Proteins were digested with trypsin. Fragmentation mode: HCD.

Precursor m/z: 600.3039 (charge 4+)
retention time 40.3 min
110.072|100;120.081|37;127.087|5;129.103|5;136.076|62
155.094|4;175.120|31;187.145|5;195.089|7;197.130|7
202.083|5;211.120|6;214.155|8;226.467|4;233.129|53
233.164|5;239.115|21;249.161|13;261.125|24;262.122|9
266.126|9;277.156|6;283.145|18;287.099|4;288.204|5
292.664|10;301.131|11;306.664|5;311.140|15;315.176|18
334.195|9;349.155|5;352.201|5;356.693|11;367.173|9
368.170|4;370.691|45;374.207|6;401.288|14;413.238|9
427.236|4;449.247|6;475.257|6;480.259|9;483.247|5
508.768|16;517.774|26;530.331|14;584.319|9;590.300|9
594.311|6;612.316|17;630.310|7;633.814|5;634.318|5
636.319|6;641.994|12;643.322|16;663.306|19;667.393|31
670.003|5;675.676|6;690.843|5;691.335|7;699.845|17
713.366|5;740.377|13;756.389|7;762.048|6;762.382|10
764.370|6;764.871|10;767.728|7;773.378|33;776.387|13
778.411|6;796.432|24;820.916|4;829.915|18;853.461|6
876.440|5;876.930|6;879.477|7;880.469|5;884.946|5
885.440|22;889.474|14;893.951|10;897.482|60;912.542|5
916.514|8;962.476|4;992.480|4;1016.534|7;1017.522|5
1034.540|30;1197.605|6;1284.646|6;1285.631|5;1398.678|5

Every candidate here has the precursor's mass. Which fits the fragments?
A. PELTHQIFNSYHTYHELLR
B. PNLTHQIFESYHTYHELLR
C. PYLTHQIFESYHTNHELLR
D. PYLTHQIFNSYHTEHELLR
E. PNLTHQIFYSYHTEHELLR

D fits best.

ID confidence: secure
Identified fragments:
  175.12 y1
  288.20 y2
  401.29 y3
  530.33 y4
  667.39 y5
  334.20 y5++
  796.43 y6
  897.48 y7
  449.25 y7++
  1034.54 y8
  517.77 y8++
  1197.61 y9
  1284.65 y10
  1398.68 y11
  699.85 y11++
  773.38 y12++
  829.92 y13++
  893.95 y14++
  962.48 y15++
  641.99 y15+++
  675.68 y16+++
  713.37 y17+++
  767.73 y18+++
  261.13 b2
  374.21 b3
  475.26 b4
  612.32 b5
  306.66 b5++
  740.38 b6
  370.69 b6++
  853.46 b7
  427.24 b7++
  879.48 y7-H2O
  1016.53 y8-H2O
  1017.52 y8-NH3
  508.77 y8-H2O++
  590.30 y9-H2O++
  633.81 y10-H2O++
  690.84 y11-H2O++
  691.34 y11-NH3++
  764.37 y12-H2O++
  764.87 y12-NH3++
  820.92 y13-H2O++
  884.95 y14-H2O++
  885.44 y14-NH3++
  594.31 b5-H2O
  233.13 a2
  584.32 a5
  202.08 internal NS
  211.12 internal TH-CO
  239.12 internal TH
  249.16 internal YL-CO
  262.12 internal FN
  266.13 internal HQ
  277.16 internal YL
  301.13 internal YH
  352.20 internal LTH
  367.17 internal THQ
  480.26 internal LTHQ
  110.07 imm H
  120.08 imm F
  136.08 imm Y
  634.32 y10-H2O++ M+1